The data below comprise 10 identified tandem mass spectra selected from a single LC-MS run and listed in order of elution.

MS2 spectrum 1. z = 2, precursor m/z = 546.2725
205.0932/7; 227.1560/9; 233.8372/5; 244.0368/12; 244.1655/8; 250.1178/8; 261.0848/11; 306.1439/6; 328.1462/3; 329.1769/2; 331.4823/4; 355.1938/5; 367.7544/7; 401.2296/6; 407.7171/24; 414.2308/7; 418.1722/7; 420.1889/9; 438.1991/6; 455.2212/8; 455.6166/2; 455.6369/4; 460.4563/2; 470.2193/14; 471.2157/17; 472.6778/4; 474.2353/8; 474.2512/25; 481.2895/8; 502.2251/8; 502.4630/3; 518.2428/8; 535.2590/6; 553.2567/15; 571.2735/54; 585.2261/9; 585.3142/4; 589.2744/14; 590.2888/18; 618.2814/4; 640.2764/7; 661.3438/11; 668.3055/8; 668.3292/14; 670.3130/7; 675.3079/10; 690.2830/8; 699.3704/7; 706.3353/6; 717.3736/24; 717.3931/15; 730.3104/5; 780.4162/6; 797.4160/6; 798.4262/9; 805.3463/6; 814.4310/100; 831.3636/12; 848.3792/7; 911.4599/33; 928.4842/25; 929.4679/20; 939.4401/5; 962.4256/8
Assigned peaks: y(2) = 244.1655, a(2) = 250.1178, b(2)-NH3 = 261.0848, internal TEP = 328.1462, y(3)-H2O = 355.1938, y(7)^2 = 407.7171, internal NPKD = 455.2212, y(4) = 474.2512, y(5)-H2O = 571.2735, y(5) = 589.2744, a(5) = 590.2888, b(5) = 618.2814, y(6)-H2O = 699.3704, y(6) = 717.3736, y(7)-NH3 = 797.4160, y(7) = 814.4310, b(7)-NH3 = 831.3636, b(7) = 848.3792, y(8)-NH3 = 911.4599, y(8) = 928.4842
Potential peptides: {"YNPKDTEPK": "very high"}
Molecular formula: C48H74N12O17 | Monoisotopic mass: 1090.5295 Da | Intensity explained: 54% | Protein: Leucine--tRNA ligase (leuS, B8GW27) | Location: 4-12 | Taxon: Caulobacter vibrioides | Precursor neutral mass: 1090.530 Da | Order taken from the database: T6-E7, P8-K9

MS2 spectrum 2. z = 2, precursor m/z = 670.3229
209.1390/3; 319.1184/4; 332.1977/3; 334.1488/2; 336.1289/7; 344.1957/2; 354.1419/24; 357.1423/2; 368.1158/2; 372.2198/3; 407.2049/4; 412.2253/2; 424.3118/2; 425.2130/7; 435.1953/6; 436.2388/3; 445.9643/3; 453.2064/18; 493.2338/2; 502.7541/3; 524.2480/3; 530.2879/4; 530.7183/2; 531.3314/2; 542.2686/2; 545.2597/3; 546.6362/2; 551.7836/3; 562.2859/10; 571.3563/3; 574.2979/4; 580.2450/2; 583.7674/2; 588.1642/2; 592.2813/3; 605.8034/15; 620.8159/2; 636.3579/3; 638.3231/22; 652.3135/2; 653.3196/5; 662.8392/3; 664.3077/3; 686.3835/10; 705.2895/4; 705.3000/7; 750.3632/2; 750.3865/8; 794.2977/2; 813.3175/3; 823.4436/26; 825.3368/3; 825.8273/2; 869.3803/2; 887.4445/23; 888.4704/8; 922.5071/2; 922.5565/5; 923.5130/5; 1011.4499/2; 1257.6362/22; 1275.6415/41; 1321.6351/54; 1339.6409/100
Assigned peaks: b(3)-H2O = 336.1289, b(3) = 354.1419, y(3)-NH3 = 372.2198, a(4) = 425.2130, b(4)-H2O = 435.1953, b(4) = 453.2064, y(9)-CH4SO^2 = 530.2879, y(9)^2 = 562.2859, y(5)-CH4SO = 571.3563, y(10)^2 = 605.8034, parent-CH4SO^2 = 638.3231, y(6)-CH4SO = 686.3835, b(6) = 705.3000, y(6) = 750.3865, y(7)-CH4SO = 823.4436, y(7) = 887.4445, y(8)-CH4SO = 922.5071, parent = 1339.6409
Potential peptides: {"ESHVHDVM(ox)ITR": "very high"}
Molecular formula: C55H90N18O19S | Monoisotopic mass: 1338.6350 Da | Intensity explained: 55% | Protein: Inosine-5'-monophosphate dehydrogenase (guaB, A0A0H3C768) | Location: 468-478 | Taxon: Caulobacter vibrioides | Precursor neutral mass: 1338.631 Da | Order taken from the database: V7-R11

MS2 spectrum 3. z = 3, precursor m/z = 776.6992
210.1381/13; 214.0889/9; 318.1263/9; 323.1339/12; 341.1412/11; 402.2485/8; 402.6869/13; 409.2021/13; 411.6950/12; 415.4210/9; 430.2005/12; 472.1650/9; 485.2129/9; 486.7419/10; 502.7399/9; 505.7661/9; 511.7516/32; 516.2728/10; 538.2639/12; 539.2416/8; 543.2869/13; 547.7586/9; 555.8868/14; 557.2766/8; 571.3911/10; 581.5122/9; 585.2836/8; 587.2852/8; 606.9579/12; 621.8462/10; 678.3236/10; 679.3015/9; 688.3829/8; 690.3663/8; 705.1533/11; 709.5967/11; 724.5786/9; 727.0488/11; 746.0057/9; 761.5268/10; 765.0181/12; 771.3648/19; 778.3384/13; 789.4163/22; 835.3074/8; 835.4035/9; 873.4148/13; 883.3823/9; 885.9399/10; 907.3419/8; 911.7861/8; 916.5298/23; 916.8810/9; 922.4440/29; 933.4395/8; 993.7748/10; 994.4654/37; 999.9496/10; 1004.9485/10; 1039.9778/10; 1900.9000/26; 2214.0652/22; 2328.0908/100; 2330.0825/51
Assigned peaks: b(3)-H2O = 323.1339, b(3) = 341.1412, y(8)^2 = 430.2005, y(9)^2 = 486.7419, y(10)^2 = 543.2869, y(15)-H2O^2 = 835.4035, y(17)^2 = 922.4440, y(19)^2 = 994.4654, y(18) = 1900.9000
Potential peptides: {"DPQSGVGGM(ox)NHFLLPDSGDGRR": "high"}
Molecular formula: C96H150N32O34S | Monoisotopic mass: 2327.0713 Da | Intensity explained: 18% | Protein: Probable chemoreceptor glutamine deamidase CheD (cheD, B8GZ98) | Location: 46-67 | Taxon: Caulobacter vibrioides | Precursor neutral mass: 2327.076 Da | Order taken from the database: D1-Q3, V6-F12, P15-R22

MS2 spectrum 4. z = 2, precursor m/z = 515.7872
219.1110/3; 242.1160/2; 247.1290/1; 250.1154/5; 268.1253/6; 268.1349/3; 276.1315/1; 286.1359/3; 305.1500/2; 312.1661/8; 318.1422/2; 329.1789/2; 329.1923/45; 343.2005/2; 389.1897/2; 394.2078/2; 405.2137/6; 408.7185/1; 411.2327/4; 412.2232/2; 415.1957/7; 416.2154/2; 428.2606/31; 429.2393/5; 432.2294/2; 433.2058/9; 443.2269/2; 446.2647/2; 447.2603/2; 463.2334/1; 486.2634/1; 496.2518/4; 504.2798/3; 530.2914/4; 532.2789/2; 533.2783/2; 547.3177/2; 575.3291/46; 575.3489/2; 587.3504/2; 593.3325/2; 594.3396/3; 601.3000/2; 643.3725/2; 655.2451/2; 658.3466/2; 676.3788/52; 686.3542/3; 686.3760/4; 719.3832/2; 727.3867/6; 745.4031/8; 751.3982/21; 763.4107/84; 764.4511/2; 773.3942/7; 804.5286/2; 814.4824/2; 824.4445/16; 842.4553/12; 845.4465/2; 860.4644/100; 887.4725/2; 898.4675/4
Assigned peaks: y(3)-NH3 = 312.1661, y(3) = 329.1923, y(4)-NH3 = 411.2327, y(4) = 428.2606, internal PSTF = 433.2058, internal PSTFV = 532.2789, y(5) = 575.3291, y(6) = 676.3788, y(7)-H2O = 745.4031, y(7) = 763.4107, y(8)-H2O = 842.4553, y(8) = 860.4644
Potential peptides: {"GLPSTFVPGR": "very high"}
Molecular formula: C47H75N13O13 | Monoisotopic mass: 1029.5607 Da | Intensity explained: 70% | Protein: 7-cyano-7-deazaguanine synthase (queC, B8H3X3) | Location: 100-109 | Taxon: Caulobacter vibrioides | Precursor neutral mass: 1029.560 Da | Order taken from the database: G1-L2, P8-R10

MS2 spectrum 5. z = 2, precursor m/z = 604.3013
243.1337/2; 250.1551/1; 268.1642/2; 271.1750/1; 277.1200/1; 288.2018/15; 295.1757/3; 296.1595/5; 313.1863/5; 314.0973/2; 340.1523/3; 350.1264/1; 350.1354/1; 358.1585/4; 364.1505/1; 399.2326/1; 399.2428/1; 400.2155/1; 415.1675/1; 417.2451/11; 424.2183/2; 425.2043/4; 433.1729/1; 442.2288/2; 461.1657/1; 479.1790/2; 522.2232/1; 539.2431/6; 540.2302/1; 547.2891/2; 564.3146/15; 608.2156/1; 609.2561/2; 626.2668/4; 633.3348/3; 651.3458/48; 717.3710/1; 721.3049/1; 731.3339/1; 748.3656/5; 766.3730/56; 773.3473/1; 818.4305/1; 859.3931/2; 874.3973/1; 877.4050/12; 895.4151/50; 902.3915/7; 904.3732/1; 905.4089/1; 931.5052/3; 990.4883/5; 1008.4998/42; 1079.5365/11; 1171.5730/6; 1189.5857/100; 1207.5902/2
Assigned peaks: internal LE = 243.1337, y(2)-NH3 = 271.1750, internal FE = 277.1200, y(2) = 288.2018, b(3)-H2O = 295.1757, b(3)-NH3 = 296.1595, b(3) = 313.1863, internal LED-H2O = 340.1523, internal DSF = 350.1354, internal LED = 358.1585, internal SFE = 364.1505, y(3)-H2O = 399.2326, y(3)-NH3 = 400.2155, y(3) = 417.2451, b(4)-H2O = 424.2183, b(4)-NH3 = 425.2043, b(4) = 442.2288, internal EDSF = 479.1790, b(5)-H2O = 539.2431, b(5)-NH3 = 540.2302, y(4)-NH3 = 547.2891, y(4) = 564.3146, y(5)-H2O = 633.3348, y(5) = 651.3458, y(6)-H2O = 748.3656, y(6) = 766.3730, b(7)-H2O = 773.3473, y(7)-H2O = 877.4050, y(7) = 895.4151, b(8)-H2O = 902.3915, y(8)-H2O = 990.4883, y(8) = 1008.4998, y(9) = 1079.5365, parent = 1207.5902
Potential peptides: {"QALEDSFEIR": "very high"}
Molecular formula: C52H82N14O19 | Monoisotopic mass: 1206.5881 Da | Intensity explained: 71% | Protein: Carbamoyl phosphate synthase large chain (carB, Q9A4D6) | Location: 1047-1056 | Taxon: Caulobacter vibrioides | Precursor neutral mass: 1206.588 Da | Order taken from the database: I9-R10

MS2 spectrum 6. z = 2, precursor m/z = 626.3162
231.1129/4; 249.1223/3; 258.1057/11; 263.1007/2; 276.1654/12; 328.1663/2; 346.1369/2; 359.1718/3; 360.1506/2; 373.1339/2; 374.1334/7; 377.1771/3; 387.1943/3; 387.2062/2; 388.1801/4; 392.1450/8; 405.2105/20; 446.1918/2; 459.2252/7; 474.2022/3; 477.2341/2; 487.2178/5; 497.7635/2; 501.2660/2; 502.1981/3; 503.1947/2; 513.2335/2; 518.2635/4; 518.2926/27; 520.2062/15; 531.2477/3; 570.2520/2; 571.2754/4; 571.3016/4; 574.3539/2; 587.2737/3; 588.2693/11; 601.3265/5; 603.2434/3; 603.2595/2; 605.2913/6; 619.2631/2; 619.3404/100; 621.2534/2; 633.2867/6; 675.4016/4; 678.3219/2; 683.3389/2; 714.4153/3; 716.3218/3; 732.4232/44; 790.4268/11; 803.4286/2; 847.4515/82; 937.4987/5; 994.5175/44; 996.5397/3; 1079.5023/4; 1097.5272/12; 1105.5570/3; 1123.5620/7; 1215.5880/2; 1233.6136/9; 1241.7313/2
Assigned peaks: b(3) = 258.1057, internal FD = 263.1007, y(2) = 276.1654, internal EFD-H2O = 374.1334, y(3)-H2O = 387.1943, y(3)-NH3 = 388.1801, internal EFD = 392.1450, y(3) = 405.2105, internal FDIT = 477.2341, y(8)^2 = 497.7635, y(4)-NH3 = 501.2660, b(5)-H2O = 502.1981, y(4) = 518.2926, b(5) = 520.2062, y(5)-H2O = 601.3265, a(6) = 605.2913, y(5) = 619.3404, b(6) = 633.2867, y(6)-H2O = 714.4153, b(7)-H2O = 716.3218, y(6) = 732.4232, y(7) = 847.4515, y(8) = 994.5175, y(9)-H2O = 1105.5570, y(9) = 1123.5620
Potential peptides: {"GAEFDITIETR": "very high"}
Molecular formula: C54H86N14O20 | Monoisotopic mass: 1250.6143 Da | Intensity explained: 74% | Protein: L-threonine dehydratase catabolic TdcB (CCNA_03750, A0A0H3CE74) | Location: 368-378 | Taxon: Caulobacter vibrioides | Precursor neutral mass: 1250.618 Da | Order taken from the database: G1-A2, T10-R11

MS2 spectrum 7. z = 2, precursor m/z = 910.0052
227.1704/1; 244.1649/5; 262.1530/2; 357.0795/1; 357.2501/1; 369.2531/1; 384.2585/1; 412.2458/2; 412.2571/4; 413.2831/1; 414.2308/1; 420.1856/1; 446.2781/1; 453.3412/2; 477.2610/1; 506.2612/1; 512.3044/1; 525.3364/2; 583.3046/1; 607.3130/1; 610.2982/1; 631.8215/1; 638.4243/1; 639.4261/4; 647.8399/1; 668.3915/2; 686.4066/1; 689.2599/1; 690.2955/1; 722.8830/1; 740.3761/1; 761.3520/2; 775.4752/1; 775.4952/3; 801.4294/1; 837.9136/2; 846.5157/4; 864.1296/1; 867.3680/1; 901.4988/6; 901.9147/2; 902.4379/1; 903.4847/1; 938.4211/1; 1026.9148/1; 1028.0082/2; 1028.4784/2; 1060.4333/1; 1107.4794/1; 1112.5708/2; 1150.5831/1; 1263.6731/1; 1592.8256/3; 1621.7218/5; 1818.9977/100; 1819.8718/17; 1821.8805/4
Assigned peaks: y(2) = 244.1649, y(3) = 357.2501, b(5) = 525.3364, b(12)^2 = 631.8215, b(6) = 638.4243, y(12)^2 = 647.8399, y(6)-H2O = 668.3915, y(6) = 686.4066, b(14)-H2O^2 = 722.8830, y(14)^2 = 740.3761, b(7) = 775.4752, y(7) = 801.4294, b(8) = 846.5157, parent-NH3^2 = 901.4988, y(15) = 1592.8256, parent = 1818.9977
Potential peptides: {"LILGQLHAGDDEISLPK": "high"}
Molecular formula: C81H135N21O26 | Monoisotopic mass: 1817.9887 Da | Intensity explained: 61% | Protein: ABC transporter ATP-binding protein (CCNA_01769, A0A0H3C913) | Location: 46-62 | Taxon: Caulobacter vibrioides | Precursor neutral mass: 1817.996 Da | Order taken from the database: G4-Q5, G9-D10, I13-S14, P16-K17

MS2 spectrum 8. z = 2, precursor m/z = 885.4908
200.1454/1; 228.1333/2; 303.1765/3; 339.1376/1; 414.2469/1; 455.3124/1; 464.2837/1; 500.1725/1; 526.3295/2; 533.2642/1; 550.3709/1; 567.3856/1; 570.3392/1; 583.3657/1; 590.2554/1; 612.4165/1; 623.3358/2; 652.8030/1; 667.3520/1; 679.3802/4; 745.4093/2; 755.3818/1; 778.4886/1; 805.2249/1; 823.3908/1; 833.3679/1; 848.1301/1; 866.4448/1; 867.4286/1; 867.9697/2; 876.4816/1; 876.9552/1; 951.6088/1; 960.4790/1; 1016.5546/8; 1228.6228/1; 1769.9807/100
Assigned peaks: y(3) = 303.1765, b(5) = 526.3295, y(5) = 533.2642, y(12)^2 = 679.3802, y(7) = 745.4093, parent-H2O^2 = 876.4816, y(9) = 1016.5546, parent = 1769.9807
Potential peptides: {"LIADLLDRDLVTEGAR": "high"}
Molecular formula: C76H132N22O26 | Monoisotopic mass: 1768.9683 Da | Intensity explained: 77% | Protein: NagC-family transcriptional regulator (CCNA_01870, A0A0H3C8D7) | Location: 58-73 | Taxon: Caulobacter vibrioides | Precursor neutral mass: 1768.967 Da | Order taken from the database: L1-D4, L6-D7, R8-D9, L10-V11, T12-E13, G14-R16

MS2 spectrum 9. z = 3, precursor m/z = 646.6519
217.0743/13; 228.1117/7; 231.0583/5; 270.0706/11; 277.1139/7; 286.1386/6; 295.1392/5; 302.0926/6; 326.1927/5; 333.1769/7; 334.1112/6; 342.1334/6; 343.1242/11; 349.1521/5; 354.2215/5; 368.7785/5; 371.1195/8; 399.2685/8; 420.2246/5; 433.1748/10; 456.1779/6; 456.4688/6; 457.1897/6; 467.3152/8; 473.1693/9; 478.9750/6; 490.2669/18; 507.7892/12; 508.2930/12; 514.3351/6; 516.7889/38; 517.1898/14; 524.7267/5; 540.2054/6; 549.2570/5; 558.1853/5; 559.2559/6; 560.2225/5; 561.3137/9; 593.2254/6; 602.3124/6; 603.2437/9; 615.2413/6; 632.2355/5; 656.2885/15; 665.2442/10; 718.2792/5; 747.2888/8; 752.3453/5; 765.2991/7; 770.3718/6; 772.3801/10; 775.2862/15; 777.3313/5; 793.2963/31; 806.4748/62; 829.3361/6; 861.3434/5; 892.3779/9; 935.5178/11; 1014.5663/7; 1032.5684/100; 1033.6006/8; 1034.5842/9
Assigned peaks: internal DD = 231.0583, b(3)-H2O = 270.0706, internal SFN = 349.1521, b(4)-H2O = 371.1195, y(9)^2 = 516.7889, b(6) = 665.2442, a(8) = 765.2991, b(8)-H2O = 775.2862, b(8) = 793.2963, y(7) = 806.4748, y(8) = 935.5178, y(9)-H2O = 1014.5663, y(9) = 1032.5684
Potential peptides: {"GDDTFEAGIPESFNVLVK": "high"}
Molecular formula: C87H132N20O30 | Monoisotopic mass: 1936.9418 Da | Intensity explained: 45% | Protein: DNA-directed RNA polymerase subunit beta (rpoB, B8GZW7) | Location: 1325-1342 | Taxon: Caulobacter vibrioides | Precursor neutral mass: 1936.934 Da | Order taken from the database: G1-E6, A7-G8, S12-K18

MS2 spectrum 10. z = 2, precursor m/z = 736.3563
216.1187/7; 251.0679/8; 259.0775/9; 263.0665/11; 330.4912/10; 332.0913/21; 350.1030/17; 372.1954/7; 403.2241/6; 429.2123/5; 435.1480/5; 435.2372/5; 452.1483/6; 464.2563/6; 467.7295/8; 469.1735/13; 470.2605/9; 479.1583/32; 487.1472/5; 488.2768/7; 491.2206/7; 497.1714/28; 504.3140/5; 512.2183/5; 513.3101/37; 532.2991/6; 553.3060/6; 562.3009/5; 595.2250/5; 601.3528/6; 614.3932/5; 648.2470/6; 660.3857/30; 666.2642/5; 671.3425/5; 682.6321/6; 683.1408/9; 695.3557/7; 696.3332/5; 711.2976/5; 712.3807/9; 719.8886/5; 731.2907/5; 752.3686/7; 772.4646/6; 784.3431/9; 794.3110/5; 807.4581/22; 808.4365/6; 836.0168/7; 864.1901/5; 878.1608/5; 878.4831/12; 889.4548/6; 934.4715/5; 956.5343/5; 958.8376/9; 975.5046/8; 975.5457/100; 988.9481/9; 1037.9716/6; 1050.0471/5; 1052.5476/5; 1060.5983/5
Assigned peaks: b(3)-H2O = 332.0913, b(3) = 350.1030, a(4) = 469.1735, b(4)-H2O = 479.1583, y(9)^2 = 488.2768, b(4) = 497.1714, y(5) = 513.3101, y(6) = 660.3857, y(7) = 807.4581, y(8) = 878.4831, y(9) = 975.5457
Potential peptides: {"M(ox)DSFPAFFPLAGR": "very high"}
Molecular formula: C69H98N16O18S | Monoisotopic mass: 1470.6966 Da | Intensity explained: 49% | Protein: precorrin-2 dehydrogenase (CCNA_00024, A0A0H3C2J6) | Location: 1-13 | Taxon: Caulobacter vibrioides | Precursor neutral mass: 1470.698 Da | Order taken from the database: M1-S3, P9-R13

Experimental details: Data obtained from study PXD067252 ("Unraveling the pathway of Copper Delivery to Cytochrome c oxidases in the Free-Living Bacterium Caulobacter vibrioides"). organism=Caulobacter vibrioides NA1000. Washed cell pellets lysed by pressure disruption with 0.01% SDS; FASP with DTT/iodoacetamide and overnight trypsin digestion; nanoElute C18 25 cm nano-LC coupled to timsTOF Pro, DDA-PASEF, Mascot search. Sample conditions: strain: NA1000; material: whole cells. enzyme=trypsin. The spectra were recorded on timsTOF Pro.